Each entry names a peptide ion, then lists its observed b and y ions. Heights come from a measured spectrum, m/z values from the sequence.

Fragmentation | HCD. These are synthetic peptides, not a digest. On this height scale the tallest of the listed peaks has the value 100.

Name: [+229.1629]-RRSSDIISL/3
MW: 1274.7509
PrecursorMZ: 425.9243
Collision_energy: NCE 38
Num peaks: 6
132.102 10 y1
219.134 8 y2
358.722 2 b4²⁺
416.235 100 b5²⁺
472.777 11 b6²⁺
529.319 2 b7²⁺

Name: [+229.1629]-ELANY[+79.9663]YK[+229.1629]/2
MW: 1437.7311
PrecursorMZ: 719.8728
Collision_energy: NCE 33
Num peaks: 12
359.213 100 b1
376.276 42 y1
472.297 61 b2
539.339 24 y2
543.334 40 b3
657.377 27 b4
782.369 10 y3
896.412 20 y4
900.407 14 b5
967.449 31 y5
1063.470 9 b6
1080.533 20 y6

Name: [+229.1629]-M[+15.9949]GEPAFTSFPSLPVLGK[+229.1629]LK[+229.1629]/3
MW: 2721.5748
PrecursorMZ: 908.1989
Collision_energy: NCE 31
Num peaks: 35
376.276 15 y1
377.206 7 b1
423.812 3 y3²⁺
434.227 2 b2
452.323 10 y4²⁺
489.360 11 y2
508.865 14 y5²⁺
563.270 37 b3
606.926 100 y7²⁺
663.468 14 y8²⁺
706.984 1 y9²⁺
731.360 20 b5
755.510 73 y10²⁺
829.044 13 y11²⁺
846.618 5 y3
872.560 11 y12²⁺
878.428 12 b6
923.084 7 y13²⁺
979.476 8 b7
996.619 5 y14²⁺
1016.723 15 y5
1066.508 16 b8
1080.663 30 y16²⁺
1115.792 5 y6
1117.618 5 b17²⁺
1145.185 1 y17²⁺
1173.696 5 y18²⁺
1212.844 84 y7
1213.576 29 b9
1325.928 3 y8
1397.661 4 b11
1412.960 5 y9
1510.013 24 y10
1657.082 1 y11
1744.114 1 y12

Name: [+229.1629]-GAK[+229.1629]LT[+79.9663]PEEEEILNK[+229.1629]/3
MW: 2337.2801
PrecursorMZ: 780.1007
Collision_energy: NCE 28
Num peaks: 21
287.192 3 b1
358.247 13 b3²⁺
358.747 5 y4²⁺
376.276 25 y1
414.789 22 b4²⁺
490.319 41 y2
505.296 32 b5²⁺
603.403 48 y3
618.344 20 b7²⁺
665.359 13 y9²⁺
682.865 21 b8²⁺
716.487 23 y4
811.908 30 b10²⁺
812.408 14 y11²⁺
845.529 16 y5
868.450 22 b11²⁺
924.992 9 b12²⁺
974.572 17 y6
991.037 4 y12²⁺
1103.615 12 y7
1329.710 100 y9

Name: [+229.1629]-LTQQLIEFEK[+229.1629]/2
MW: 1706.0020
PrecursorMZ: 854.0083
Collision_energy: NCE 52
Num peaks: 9
343.254 100 b1
376.276 24 y1
444.302 54 b2
505.318 7 y2
572.361 55 b3
652.387 4 y3
700.419 39 b4
781.429 2 y4
813.503 7 b5

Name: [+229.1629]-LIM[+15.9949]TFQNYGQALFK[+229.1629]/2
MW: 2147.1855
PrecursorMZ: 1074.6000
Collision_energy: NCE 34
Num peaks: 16
343.254 63 b1
376.276 100 y1
456.338 47 b2
523.344 42 y2
636.428 21 y3
704.421 11 b4
707.465 21 y4
835.524 5 y5
851.490 5 b5
892.545 26 y6
979.548 11 b6
1055.609 16 y7
1093.591 5 b7
1169.652 16 y8
1297.710 5 y9
1444.779 5 y10

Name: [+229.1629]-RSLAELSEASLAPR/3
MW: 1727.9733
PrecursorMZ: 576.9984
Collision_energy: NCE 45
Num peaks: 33
175.119 50 y1
193.639 18 b1²⁺
228.650 1 y4²⁺
237.155 22 b2²⁺
272.172 48 y2
293.697 12 b3²⁺
329.216 19 b4²⁺
343.209 34 y3
386.271 11 b1
393.737 100 b5²⁺
450.279 22 b6²⁺
493.795 22 b7²⁺
543.325 50 y5
558.317 45 b8²⁺
586.387 12 b3
593.835 21 b9²⁺
614.362 62 y6
628.846 12 y12²⁺
637.351 8 b10²⁺
657.424 20 b4
743.405 24 y7
786.467 50 b5
830.437 45 y8
899.551 6 b6
943.521 12 y9
986.583 6 b7
1072.563 5 y10
1115.626 9 b8
1143.600 4 y11
1186.663 2 b9
1256.684 5 y12
1273.695 4 b10
1343.717 1 y13

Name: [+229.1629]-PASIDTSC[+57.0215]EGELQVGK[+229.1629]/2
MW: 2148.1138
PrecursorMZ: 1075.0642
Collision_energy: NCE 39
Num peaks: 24
327.223 3 b1
376.276 45 y1
398.260 52 b2
433.297 100 y2
485.292 70 b3
532.366 51 y3
598.376 25 b4
660.424 32 y4
713.403 96 b5
773.508 26 y5
814.451 17 b6
901.483 15 b7
902.551 5 y6
959.572 26 y7
1061.513 10 b8
1088.615 8 y8
1190.556 13 b9
1247.578 8 b10
1248.646 7 y9
1335.678 5 y10
1376.620 15 b11
1436.725 10 y11
1551.752 5 y12
1617.763 5 b13

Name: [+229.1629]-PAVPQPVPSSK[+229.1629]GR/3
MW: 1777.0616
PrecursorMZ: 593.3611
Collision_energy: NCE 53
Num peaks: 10
175.119 10 y1
232.140 3 y2
327.223 3 b1
398.260 100 b2
430.761 2 y6²⁺
497.328 82 b3
594.381 1 b4
722.440 5 b5
860.515 6 y6
1056.636 2 y8

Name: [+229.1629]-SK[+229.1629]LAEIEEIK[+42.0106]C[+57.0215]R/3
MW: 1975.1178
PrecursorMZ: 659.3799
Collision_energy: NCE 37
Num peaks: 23
175.119 25 y1
317.202 6 b1
335.150 8 y2
337.734 16 b2²⁺
394.276 29 b3²⁺
429.794 36 b4²⁺
494.316 100 b5²⁺
505.255 16 y3
550.858 31 b6²⁺
615.379 51 b7²⁺
618.339 29 y4
674.460 4 b2
679.900 92 b8²⁺
736.442 19 b9²⁺
747.382 28 y5
821.495 8 b10²⁺
830.469 14 y11²⁺
876.424 32 y6
987.624 8 b5
989.508 20 y7
1118.551 16 y8
1189.588 16 y9
1302.672 7 y10

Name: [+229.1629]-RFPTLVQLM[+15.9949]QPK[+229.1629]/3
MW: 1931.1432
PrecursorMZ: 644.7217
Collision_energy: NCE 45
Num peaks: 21
193.639 4 b1²⁺
237.168 5 y2²⁺
315.700 2 b3²⁺
366.224 19 b4²⁺
376.276 59 y1
386.271 16 b1
422.766 21 b5²⁺
472.300 24 b6²⁺
473.328 100 y2
533.340 5 b2
536.329 35 b7²⁺
592.871 4 b8²⁺
601.387 5 y3
666.389 2 b9²⁺
731.440 8 b4
748.422 3 y4
844.524 19 b5
861.507 2 y5
943.593 14 b6
1071.651 12 b7
1184.735 2 b8